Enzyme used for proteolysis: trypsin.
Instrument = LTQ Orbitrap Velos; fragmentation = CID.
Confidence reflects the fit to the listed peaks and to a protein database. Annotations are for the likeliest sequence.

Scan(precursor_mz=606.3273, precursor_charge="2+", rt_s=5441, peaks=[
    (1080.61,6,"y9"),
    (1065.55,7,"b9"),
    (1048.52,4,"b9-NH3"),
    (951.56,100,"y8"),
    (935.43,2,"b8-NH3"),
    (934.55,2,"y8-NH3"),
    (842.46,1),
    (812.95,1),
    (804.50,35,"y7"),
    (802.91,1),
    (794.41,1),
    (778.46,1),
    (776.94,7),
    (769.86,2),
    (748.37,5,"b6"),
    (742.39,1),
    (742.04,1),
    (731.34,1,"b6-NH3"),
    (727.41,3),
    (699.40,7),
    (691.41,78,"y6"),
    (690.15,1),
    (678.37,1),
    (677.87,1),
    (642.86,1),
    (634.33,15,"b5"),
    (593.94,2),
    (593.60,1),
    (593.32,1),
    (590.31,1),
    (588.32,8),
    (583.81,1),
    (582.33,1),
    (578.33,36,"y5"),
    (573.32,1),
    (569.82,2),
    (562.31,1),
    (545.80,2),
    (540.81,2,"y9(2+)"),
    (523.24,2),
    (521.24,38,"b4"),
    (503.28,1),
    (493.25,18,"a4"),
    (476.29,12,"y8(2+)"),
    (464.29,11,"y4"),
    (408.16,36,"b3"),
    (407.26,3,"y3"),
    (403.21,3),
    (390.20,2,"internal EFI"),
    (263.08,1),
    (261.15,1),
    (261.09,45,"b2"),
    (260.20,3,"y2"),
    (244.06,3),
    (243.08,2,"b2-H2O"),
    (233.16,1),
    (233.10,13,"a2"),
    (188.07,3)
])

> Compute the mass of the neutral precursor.
1210.640 Da, from (m/z − 1.00728) × 2.

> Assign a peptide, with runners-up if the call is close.
MEFIINGFIK (prob. 99%)

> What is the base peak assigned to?
Ion: y8. m/z: 951.56. Corresponds to the last 8 residues (FIINGFIK), charge 1+.